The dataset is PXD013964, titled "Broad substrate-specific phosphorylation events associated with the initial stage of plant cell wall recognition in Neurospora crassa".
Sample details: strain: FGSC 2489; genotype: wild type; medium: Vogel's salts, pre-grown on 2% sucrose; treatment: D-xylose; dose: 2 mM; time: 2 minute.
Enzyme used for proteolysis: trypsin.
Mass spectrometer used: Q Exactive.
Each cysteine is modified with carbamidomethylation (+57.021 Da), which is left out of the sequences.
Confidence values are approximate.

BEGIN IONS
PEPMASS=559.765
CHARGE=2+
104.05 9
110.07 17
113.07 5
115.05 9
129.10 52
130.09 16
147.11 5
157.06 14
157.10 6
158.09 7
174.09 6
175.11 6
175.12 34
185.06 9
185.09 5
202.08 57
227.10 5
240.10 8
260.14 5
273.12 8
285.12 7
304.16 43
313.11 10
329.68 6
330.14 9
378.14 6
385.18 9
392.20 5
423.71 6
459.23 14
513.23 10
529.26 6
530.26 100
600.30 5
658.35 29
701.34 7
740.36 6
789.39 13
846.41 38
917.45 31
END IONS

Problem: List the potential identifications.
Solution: SNAGMKPEER (0.99)

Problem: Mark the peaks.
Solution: 104.05: imm M | 158.09: y1-NH3 | 174.09: a2 | 175.12: y1 | 185.06: b2-NH3 | 202.08: b2 | 227.10: int PE | 260.14: int MK | 273.12: b3 | 304.16: y2 | 313.11: b4-NH3 | 329.68: y5++ | 330.14: b4 | 423.71: y7++ | 459.23: y8++ | 513.23: y4-NH3 | 530.26: y4 | 658.35: y5 | 789.39: y6 | 846.41: y7 | 917.45: y8

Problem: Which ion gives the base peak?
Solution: m/z 530.26 is identified as y4, representing the last 4 residues (PEER), charge 1+.

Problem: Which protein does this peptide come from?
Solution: Probable pyridoxal 5'-phosphate synthase subunit pdx-1 (pdx-1, Q9C1K6), residues 293 to 302.